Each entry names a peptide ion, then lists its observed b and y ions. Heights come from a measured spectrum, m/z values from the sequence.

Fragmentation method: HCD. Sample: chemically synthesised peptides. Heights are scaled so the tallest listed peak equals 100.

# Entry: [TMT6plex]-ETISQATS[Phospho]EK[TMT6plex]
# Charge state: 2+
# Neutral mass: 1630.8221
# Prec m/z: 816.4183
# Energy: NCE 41
"Peak","m/e","relative abundance","assignment"
"1","359.213","100","b1"
"2","376.276","65","y1"
"3","460.260","99","b2"
"4","505.318","15","y2"
"5","573.345","29","b3"
"6","660.377","28","b4"
"7","788.435","26","b5"

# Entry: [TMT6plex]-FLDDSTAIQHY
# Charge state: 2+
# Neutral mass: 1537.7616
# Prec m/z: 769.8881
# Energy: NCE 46
"Peak","m/e","relative abundance","assignment"
"1","182.081","2","y1"
"2","319.140","32","y2"
"3","377.239","60","b1"
"4","490.323","34","b2"
"5","605.350","69","b3"
"6","720.377","100","b4"
"7","807.409","41","b5"
"8","908.456","36","b6"
"9","979.493","15","b7"
"10","1092.578","1","b8"

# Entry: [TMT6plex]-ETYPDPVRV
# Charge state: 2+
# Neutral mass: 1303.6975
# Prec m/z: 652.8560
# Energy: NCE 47
"Peak","m/e","relative abundance","assignment"
"1","274.187","12","y2"
"2","359.213","48","b1"
"3","460.260","46","b2"
"4","470.309","100","y4"
"5","623.324","39","b3"
"6","720.377","2","b4"
"7","835.404","39","b5"

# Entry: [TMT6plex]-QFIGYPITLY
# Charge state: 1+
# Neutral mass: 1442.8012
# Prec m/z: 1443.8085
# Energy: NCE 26
"Peak","m/e","relative abundance","assignment"
"1","358.229","6","b1"
"2","505.297","11","b2"
"3","606.350","8","y5"
"4","618.381","28","b3"
"5","675.403","20","b4"
"6","769.413","2","y6"
"7","838.466","100","b5"
"8","935.519","4","b6"
"9","1048.603","27","b7"
"10","1086.587","2","y9"
"11","1149.651","23","b8"
"12","1262.735","28","b9"

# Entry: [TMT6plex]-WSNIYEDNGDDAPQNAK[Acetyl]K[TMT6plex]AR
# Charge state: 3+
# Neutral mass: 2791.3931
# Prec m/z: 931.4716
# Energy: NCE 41
"Peak","m/e","relative abundance","assignment"
"1","175.119","37","y1"
"2","246.156","14","y2"
"3","302.211","3","y3++"
"4","387.263","5","y4++"
"5","416.250","50","b1"
"6","422.782","5","y5++"
"7","479.803","3","y6++"
"8","503.282","31","b2"
"9","543.833","4","y7++"
"10","592.359","28","y8++"
"11","603.414","8","y3"
"12","617.324","100","b3"
"13","627.878","31","y9++"
"14","685.391","8","y10++"
"15","730.409","52","b4"
"16","773.519","6","y4"
"17","844.557","7","y5"
"18","893.472","17","b5"
"19","958.600","9","y6"
"20","1022.514","8","b6"
"21","1086.658","5","y7"
"22","1137.541","8","b7"
"23","1183.711","17","y8"
"24","1254.748","12","y9"
"25","1369.775","4","y10"
"26","1538.660","2","b11"

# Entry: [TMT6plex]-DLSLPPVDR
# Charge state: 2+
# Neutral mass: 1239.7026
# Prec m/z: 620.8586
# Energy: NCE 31
"Peak","m/e","relative abundance","assignment"
"1","175.119","83","y1"
"2","290.146","3","y2"
"3","345.197","33","b1"
"4","458.281","16","b2"
"5","486.267","3","y4"
"6","545.313","31","b3"
"7","583.320","43","y5"
"8","658.397","100","b4"
"9","696.404","9","y6"
"10","755.450","6","b5"
"11","783.436","22","y7"
"12","896.520","34","y8"
"13","951.571","7","b7"
"14","1066.598","38","b8"

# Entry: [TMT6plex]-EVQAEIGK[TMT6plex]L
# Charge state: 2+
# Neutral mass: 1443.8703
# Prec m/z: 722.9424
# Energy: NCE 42
"Peak","m/e","relative abundance","assignment"
"1","359.213","100","b1"
"2","458.281","41","b2"
"3","489.360","12","y2"
"4","546.381","45","y3"
"5","586.340","47","b3"
"6","657.377","38","b4"
"7","659.465","29","y4"
"8","786.419","55","b5"
"9","788.508","14","y5"
"10","859.545","17","y6"
"11","899.504","16","b6"
"12","956.525","6","b7"
"13","987.604","10","y7"
"14","1086.672","9","y8"

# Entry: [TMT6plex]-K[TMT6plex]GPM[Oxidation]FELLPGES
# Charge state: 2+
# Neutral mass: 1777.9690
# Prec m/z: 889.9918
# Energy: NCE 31
"Peak","m/e","relative abundance","assignment"
"1","235.092","4","y2"
"2","292.114","4","y3"
"3","389.167","100","y4"
"4","502.251","10","y5"
"5","582.828","48","b6++"
"6","587.428","10","b1"
"7","639.370","100","b7++"
"8","644.450","3","b2"
"9","695.912","97","b8++"
"10","744.438","2","b9++"
"11","772.949","4","b10++"
"12","837.470","7","b11++"
"13","888.538","1","b4"
"14","1164.649","4","b6"
"15","1277.733","6","b7"
"16","1390.817","12","b8"

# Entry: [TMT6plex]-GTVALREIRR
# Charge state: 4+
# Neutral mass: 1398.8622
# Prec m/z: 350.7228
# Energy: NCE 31
"Peak","m/e","relative abundance","assignment"
"1","166.114","2","y2++"
"2","175.119","67","y1"
"3","222.656","100","y3++"
"4","287.192","30","b1"
"5","305.195","4","y7+++"
"6","331.220","2","y2"
"7","338.217","4","y8+++"
"8","371.900","7","y9+++"
"9","388.239","97","b2"
"10","409.257","7","b9+++"
"11","414.269","43","b6++"
"12","421.770","4","y6++"
"13","444.304","3","y3"
"14","457.288","25","y7++"
"15","478.790","27","b7++"
"16","487.308","35","b3"
"17","506.822","12","y8++"
"18","535.332","4","b8++"
"19","557.346","11","y9++"
"20","558.345","29","b4"
"21","573.347","3","y4"
"22","671.429","9","b5"